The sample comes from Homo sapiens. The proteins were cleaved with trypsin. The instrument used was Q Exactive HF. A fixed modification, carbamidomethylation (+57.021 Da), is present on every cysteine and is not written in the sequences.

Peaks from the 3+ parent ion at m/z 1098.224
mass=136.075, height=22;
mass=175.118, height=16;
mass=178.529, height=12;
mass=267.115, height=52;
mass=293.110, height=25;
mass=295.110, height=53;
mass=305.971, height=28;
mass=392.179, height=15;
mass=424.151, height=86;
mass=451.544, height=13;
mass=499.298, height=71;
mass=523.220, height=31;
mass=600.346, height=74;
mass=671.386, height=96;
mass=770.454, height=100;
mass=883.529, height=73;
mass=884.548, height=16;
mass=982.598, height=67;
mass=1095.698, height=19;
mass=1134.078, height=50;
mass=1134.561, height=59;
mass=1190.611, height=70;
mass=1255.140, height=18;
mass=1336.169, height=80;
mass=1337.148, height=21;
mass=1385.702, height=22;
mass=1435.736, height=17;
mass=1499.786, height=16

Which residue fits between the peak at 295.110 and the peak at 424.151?
Subtraction gives 129.041, which matches the residue mass of glutamate (E) (129.043).

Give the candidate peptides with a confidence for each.
MYEVVYQIGTETRSDFYDIVLVATPLNR
Certainty: 99%

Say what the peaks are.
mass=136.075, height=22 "Imm-Y";
mass=175.118, height=16 "y1";
mass=178.529, height=12 "?";
mass=267.115, height=52 "a2";
mass=293.110, height=25 "int. YE";
mass=295.110, height=53 "b2";
mass=305.971, height=28 "?";
mass=392.179, height=15 "int. YEV";
mass=424.151, height=86 "b3";
mass=451.544, height=13 "?";
mass=499.298, height=71 "y4";
mass=523.220, height=31 "b4";
mass=600.346, height=74 "y5";
mass=671.386, height=96 "y6";
mass=770.454, height=100 "y7";
mass=883.529, height=73 "y8";
mass=884.548, height=16 "?";
mass=982.598, height=67 "y9";
mass=1095.698, height=19 "y10";
mass=1134.078, height=50 "y20++";
mass=1134.561, height=59 "?";
mass=1190.611, height=70 "y21++";
mass=1255.140, height=18 "?";
mass=1336.169, height=80 "y23++";
mass=1337.148, height=21 "?";
mass=1385.702, height=22 "y24++";
mass=1435.736, height=17 "?";
mass=1499.786, height=16 "y26++"

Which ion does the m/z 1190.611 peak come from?
Peak m/z 1190.611 -> y21++: the last 21 residues (IGTETRSDFYDIVLVATPLNR), charge 2+.

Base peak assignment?
m/z 770.454 is assigned as y7, that is, the last 7 residues (VATPLNR), charge 1+.